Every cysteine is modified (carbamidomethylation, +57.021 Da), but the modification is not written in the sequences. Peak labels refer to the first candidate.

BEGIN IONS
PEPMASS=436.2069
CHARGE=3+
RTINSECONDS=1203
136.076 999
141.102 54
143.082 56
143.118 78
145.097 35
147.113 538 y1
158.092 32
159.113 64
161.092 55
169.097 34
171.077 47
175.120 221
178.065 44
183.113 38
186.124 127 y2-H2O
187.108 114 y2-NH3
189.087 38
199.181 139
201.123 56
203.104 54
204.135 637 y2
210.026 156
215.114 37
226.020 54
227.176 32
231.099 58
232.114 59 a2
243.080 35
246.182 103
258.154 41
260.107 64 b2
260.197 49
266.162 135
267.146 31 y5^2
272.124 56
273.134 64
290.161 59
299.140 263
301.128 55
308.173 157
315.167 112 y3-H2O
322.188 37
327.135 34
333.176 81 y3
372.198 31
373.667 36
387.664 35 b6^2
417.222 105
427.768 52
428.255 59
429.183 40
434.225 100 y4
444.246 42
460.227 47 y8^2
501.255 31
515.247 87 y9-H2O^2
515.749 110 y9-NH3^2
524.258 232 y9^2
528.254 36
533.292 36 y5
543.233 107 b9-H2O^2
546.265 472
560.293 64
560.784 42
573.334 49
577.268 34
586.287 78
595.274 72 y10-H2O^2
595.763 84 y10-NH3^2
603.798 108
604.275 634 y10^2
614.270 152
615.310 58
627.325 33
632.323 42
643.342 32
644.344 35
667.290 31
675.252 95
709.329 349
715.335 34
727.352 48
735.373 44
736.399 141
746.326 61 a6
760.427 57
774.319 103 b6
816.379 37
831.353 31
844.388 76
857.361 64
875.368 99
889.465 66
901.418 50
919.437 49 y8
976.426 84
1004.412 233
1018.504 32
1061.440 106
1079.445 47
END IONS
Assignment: VCQDRDVTEGK
Certainty: 99%
Formula: C51H87N17O21S; Mass error: +0.4 ppm; Backbone bonds with an ion: 8 of 10; From protein: KETTIN (Bmkettin, Q8T103); Residues: 397-407

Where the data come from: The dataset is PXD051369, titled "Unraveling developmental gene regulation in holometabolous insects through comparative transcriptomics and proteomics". Taxon: Bombyx mori. Sample details: material: whole animal; time: pupa, day 3 post-pupation; stage: pupa. The enzyme used for digestion was trypsin. Fragment spectra were generated by HCD and measured on Orbitrap Exploris 480.